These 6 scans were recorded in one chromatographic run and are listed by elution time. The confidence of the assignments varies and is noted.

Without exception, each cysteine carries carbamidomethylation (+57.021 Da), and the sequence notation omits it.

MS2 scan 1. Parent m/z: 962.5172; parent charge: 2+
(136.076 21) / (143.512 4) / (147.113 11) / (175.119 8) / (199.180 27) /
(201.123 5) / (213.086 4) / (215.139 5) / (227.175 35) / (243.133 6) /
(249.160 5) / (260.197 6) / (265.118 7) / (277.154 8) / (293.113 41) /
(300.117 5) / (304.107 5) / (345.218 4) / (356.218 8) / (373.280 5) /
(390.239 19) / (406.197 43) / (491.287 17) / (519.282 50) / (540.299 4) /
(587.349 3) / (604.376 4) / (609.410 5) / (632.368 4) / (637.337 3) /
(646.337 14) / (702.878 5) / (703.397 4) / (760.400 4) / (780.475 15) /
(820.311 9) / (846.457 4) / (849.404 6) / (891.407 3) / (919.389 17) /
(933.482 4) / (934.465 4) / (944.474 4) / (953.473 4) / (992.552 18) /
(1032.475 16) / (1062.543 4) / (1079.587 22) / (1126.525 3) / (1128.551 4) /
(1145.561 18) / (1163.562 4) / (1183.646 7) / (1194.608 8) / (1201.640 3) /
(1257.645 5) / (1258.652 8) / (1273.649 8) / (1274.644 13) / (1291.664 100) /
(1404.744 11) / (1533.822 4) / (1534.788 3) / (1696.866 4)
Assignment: IIYELPDSPDGNHVLLK via the M+1 peak
P(correct): 99%
Calculated mass: 1922.0149 Da
Peak labels: 1291.664 = y12; 519.282 = b4; 406.197 = internal IYE; 293.113 = internal YE; 227.175 = b2; 199.180 = a2; 1079.587 = y10; 136.076 = Imm-Y; 390.239 = b3; 992.552 = y9; 491.287 = a4; 780.475 = y7; 646.337 = y12²⁺; 1274.644 = y12-NH3; 1404.744 = y13; 147.113 = y1; 277.154 = internal IY; 1273.649 = y12-H2O; 1194.608 = y11; 265.118 = internal YE-CO; 243.133 = internal EL; 260.197 = y2; 609.410 = y5; 373.280 = y3; 215.139 = internal EL-CO; 249.160 = internal IY-CO; 300.117 = internal PDS; 702.878 = y13²⁺; 1696.866 = y15; 213.086 = internal PD; 540.299 = y10²⁺; 632.368 = b5; 637.337 = y12-H2O²⁺

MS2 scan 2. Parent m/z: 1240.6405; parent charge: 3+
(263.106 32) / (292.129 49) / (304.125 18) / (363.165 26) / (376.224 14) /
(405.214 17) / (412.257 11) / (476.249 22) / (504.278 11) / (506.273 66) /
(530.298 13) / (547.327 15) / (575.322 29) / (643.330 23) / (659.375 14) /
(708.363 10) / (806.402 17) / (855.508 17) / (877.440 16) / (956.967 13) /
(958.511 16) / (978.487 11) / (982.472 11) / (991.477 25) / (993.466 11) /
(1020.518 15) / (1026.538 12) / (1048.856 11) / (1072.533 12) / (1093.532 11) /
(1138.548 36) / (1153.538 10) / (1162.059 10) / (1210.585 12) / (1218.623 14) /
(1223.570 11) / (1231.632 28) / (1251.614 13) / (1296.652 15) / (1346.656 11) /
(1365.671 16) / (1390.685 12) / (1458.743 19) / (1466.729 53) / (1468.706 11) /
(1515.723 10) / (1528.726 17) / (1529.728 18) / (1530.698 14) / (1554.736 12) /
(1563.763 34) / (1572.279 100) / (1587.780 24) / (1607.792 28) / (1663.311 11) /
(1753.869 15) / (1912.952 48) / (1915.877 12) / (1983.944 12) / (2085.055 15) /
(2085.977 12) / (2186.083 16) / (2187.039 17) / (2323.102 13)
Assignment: VLYQAPNPGSVGVIHTTAPSSLYNLFNAYHPAYR via the M+2 peak
P(correct): 99%
Calculated mass: 3716.8740 Da | Source protein: Uncharacterized protein (pdam_00011478, A0A3M6TUQ3)
Peak labels: 1572.279 = y29²⁺; 506.273 = y4; 1466.729 = y27²⁺; 292.129 = internal YQ; 1912.952 = y16; 1138.548 = y9; 1563.763 = y29-NH3²⁺; 575.322 = b5; 1607.792 = y30²⁺; 363.165 = internal YQA; 991.477 = y8; 643.330 = y5; 476.249 = internal LYQA; 1529.728 = y12 M+1; 405.214 = internal LYQ; 1528.726 = y12; 806.402 = y6; 2186.083 = y19; 877.440 = y7; 1365.671 = y11; 1296.652 = y23²⁺; 2085.055 = y18; 547.327 = a5; 376.224 = b3; 1218.623 = y21²⁺; 1251.614 = y10; 956.967 = y16²⁺; 2323.102 = y20; 1983.944 = y17; 1093.532 = y19²⁺; 1663.311 = y31-NH3²⁺; 504.278 = b4; 1153.538 = y20-NH3²⁺; 1162.059 = y20²⁺

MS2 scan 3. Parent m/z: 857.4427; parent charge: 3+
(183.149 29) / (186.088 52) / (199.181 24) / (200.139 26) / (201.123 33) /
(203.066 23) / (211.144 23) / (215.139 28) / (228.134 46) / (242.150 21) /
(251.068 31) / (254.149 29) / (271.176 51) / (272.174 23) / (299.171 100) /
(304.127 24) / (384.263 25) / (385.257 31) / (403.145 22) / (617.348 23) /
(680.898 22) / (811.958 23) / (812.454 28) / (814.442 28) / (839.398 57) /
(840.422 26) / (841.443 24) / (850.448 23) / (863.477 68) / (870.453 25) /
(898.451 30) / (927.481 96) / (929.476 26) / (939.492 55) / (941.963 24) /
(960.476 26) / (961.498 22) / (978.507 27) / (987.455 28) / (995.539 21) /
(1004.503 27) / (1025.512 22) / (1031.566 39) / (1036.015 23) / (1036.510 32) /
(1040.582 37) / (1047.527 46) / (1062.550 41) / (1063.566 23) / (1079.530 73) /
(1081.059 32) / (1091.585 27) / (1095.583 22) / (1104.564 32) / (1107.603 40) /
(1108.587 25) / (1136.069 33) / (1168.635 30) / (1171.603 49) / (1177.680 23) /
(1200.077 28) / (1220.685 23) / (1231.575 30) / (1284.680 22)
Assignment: GGALLSSTSGPGYHIMIPFLTM[Oxidation]FR via the M+1 peak
P(correct): 80%
Close rivals: GGALLSSTSGPGYHIMIP[Oxidation]FLTMFR via the M+1 peak 5%
The fragments leave the site open.
Peak labels (first sequence): 299.171 = b4; 927.481 = y7; 1079.530 = y19²⁺; 863.477 = y7-CH4SO; 186.088 = b3; 271.176 = a4; 1171.603 = y9; 1047.527 = y19-CH4SO²⁺; 1107.603 = y9-CH4SO; 1136.069 = y20²⁺; 1036.510 = y18²⁺ M+1; 898.451 = y15²⁺; 870.453 = b18²⁺; 941.963 = y16²⁺; 1036.015 = y18²⁺; 1220.685 = y10-CH4SO; 1284.680 = y10; 242.150 = internal GAL

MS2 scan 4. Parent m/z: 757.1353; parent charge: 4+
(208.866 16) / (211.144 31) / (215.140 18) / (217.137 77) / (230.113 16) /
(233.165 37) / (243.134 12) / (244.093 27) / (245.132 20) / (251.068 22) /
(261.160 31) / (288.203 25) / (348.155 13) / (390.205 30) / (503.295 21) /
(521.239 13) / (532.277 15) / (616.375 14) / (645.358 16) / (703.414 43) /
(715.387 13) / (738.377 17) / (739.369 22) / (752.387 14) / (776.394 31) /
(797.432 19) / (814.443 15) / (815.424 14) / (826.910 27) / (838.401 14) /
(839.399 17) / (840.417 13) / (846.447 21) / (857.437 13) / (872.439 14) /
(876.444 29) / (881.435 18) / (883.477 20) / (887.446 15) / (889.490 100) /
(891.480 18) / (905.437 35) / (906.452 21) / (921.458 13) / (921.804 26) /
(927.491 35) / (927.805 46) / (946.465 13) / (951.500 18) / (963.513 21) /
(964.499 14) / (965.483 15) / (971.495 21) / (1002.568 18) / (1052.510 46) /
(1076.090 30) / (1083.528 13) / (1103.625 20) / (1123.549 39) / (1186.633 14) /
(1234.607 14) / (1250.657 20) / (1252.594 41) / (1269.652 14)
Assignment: LMNEADEAPKPVQHTLM[Oxidation]TIWSILQSR via the M+1 peak
P(correct): 60%
Close rivals: LMN[Deamidated]EADEAPKPVQHTLM[Oxidation]TIWSILQSR 35%
The 1 Da shift has two readings: isotope or deamidation.
Peak labels (first sequence): 889.490 = y7; 217.137 = a2; 703.414 = y6; 927.491 = y24³⁺; 390.205 = y3; 1076.090 = y18²⁺; 921.804 = b24³⁺; 503.295 = y4; 963.513 = y16²⁺; 846.447 = y22³⁺; 245.132 = b2; 1103.625 = y9; 1250.657 = y10; 1002.568 = y8; 616.375 = y5; 752.387 = precursor-H2O⁴⁺

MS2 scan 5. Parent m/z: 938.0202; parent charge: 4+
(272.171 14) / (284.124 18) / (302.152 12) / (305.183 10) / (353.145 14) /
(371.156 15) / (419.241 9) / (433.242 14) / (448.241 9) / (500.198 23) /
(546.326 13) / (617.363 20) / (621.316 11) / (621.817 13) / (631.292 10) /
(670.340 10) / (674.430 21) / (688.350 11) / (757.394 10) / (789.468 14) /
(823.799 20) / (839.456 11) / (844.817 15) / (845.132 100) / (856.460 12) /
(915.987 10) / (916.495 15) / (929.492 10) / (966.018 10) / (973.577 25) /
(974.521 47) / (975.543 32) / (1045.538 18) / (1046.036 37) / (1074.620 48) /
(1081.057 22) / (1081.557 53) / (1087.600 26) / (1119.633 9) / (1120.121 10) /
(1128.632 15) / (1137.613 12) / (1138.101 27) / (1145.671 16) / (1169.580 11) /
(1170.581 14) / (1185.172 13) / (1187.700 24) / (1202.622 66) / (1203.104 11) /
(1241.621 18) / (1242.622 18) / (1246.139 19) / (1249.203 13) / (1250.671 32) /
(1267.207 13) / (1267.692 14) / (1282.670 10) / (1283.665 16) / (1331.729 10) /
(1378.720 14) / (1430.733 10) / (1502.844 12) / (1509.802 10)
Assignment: MGLVDQLVKPLGPGLKPPAENTLQYLEDIAIQSAK via the M+2 peak
P(correct): 90%
Calculated mass: 3746.0328 Da
Peak labels: 974.521 = y9; 1250.671 = y11; 1087.600 = y10; 617.363 = y6; 1128.632 = b22²⁺; 433.242 = y4; 1378.720 = y12; 546.326 = y5; 1249.203 = b24²⁺; 1185.172 = b23²⁺; 856.460 = b8; 302.152 = b3; 1120.121 = b22-NH3²⁺; 1331.729 = b13-NH3; 305.183 = y3; 757.394 = b7; 1119.633 = b22-H2O²⁺

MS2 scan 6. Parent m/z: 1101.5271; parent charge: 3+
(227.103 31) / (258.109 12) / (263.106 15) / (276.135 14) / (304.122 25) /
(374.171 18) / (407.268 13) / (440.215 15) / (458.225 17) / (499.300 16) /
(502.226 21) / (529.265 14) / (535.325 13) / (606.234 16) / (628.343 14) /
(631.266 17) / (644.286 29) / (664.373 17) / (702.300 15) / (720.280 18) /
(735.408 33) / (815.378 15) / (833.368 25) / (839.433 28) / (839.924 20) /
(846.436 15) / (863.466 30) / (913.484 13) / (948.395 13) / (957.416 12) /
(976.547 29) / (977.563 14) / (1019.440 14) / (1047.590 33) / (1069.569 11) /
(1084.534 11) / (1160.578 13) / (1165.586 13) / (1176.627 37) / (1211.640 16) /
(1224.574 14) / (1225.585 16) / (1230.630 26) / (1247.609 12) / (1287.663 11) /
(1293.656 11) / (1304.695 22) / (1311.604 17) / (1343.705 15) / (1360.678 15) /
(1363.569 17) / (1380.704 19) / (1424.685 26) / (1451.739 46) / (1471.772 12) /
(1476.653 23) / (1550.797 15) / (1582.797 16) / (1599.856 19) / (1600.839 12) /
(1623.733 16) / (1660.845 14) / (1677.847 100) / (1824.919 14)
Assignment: AADSLADPSEYENLFPEFQEALQAEQFLK via the M+2 peak
P(correct): 99%
Calculated mass: 3299.5510 Da
Peak labels: 1677.847 = y14; 1451.739 = y12; 1176.627 = y10; 1047.590 = y9; 735.408 = y6; 227.103 = internal PE; 863.466 = y7; 976.547 = y8; 644.286 = b7; 839.433 = y14²⁺; 1476.653 = b14; 1304.695 = y11; 374.171 = internal FPE; 720.280 = internal PSEYEN; 458.225 = b5; 664.373 = y5; 1363.569 = b13; 1623.733 = b15; 846.436 = y7-NH3; 440.215 = b5-H2O; 276.135 = internal FQ; 1824.919 = y15; 529.265 = b6; 1660.845 = y14-NH3; 407.268 = y3; 535.325 = y4; 258.109 = b3; 957.416 = b10; 1287.663 = y11-NH3

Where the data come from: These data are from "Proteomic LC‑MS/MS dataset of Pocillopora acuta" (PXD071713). The sample was taken from Pocillopora acuta. The study asks which coral proteins change at the onset of metamorphosis, from swimming planula to the metamorphosis-committed settler (stage 4). Pools of larvae from distinct brooding Pocillopora acuta parent colonies were sampled at both stages to consider maternal carry-over effects. Conditions of this sample: material: whole larvae (pool of 10); time: stage 4 settler. Digested with trypsin. Setup: Q Exactive HF, HCD.